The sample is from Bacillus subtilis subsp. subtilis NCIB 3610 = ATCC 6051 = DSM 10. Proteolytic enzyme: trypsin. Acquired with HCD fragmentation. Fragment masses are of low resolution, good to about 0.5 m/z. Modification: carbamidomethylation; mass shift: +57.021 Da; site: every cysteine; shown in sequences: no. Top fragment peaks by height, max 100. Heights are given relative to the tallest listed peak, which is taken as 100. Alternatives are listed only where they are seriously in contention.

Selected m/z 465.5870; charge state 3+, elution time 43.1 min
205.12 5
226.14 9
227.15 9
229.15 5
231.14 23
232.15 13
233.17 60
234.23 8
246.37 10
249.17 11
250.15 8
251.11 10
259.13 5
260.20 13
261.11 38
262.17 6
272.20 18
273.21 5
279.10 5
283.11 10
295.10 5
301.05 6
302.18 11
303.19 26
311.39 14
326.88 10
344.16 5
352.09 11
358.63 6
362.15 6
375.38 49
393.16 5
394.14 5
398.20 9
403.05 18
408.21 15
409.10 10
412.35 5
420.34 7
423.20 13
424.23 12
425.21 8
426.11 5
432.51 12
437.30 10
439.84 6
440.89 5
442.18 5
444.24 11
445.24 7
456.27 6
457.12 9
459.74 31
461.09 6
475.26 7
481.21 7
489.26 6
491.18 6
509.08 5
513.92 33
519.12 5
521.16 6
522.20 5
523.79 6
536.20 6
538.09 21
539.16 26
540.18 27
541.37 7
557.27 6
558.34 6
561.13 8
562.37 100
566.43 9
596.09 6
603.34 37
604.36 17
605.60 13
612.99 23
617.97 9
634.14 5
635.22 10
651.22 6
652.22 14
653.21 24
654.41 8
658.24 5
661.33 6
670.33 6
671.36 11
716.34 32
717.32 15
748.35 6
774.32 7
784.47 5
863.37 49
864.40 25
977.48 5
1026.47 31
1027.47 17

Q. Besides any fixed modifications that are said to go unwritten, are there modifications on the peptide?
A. No modification to report.

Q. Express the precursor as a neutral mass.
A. 1393.739 Da, calculated as (m/z − 1.00728) × 3.

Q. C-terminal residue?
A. Lysine, K.

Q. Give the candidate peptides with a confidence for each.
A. GLTPYFLHYGVK
Assignment confidence: 99%

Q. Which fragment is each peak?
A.
y3: 303.19
y5: 603.34
y5²⁺: 302.18
y6: 716.34
y6²⁺: 358.63
y7: 863.37
y7²⁺: 432.51
y8: 1026.47
y8²⁺: 513.92
y9²⁺: 562.37
y9³⁺: 375.38
y10²⁺: 612.99
b3: 272.20
y2-NH3: 229.15
b10-H2O²⁺: 566.43
precursor-H2O³⁺: 459.74
y5 13C: 604.36
y6 13C: 717.32
y7 13C: 864.40
y8 13C: 1027.47

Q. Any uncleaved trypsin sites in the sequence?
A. No, none.

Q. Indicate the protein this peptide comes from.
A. ESX secretion system protein YukC (yukC, P71070), residues 119 to 130.